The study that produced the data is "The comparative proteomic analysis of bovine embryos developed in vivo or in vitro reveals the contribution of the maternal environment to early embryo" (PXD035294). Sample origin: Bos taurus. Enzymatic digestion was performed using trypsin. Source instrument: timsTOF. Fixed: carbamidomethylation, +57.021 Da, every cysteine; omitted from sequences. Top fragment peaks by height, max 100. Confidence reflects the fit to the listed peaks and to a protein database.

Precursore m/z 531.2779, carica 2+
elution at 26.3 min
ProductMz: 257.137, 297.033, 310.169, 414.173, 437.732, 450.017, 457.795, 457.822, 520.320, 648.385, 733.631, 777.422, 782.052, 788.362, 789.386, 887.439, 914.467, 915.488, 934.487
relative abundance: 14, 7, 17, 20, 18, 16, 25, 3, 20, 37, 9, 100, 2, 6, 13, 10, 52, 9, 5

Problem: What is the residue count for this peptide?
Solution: A total of 8 residues.

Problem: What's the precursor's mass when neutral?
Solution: 1060.541 Da [(m/z − 1.00728) × 2].

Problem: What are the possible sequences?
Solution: FHEQFVVR (confidence 99%)

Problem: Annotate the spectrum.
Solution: 520.320 y4, 648.385 y5 +Q, 777.422 y6 +E, 914.467 y7 +H, 414.173 b3 +FHE, 788.362 b6 +QFV, 887.439 b7 +V, 257.137 a2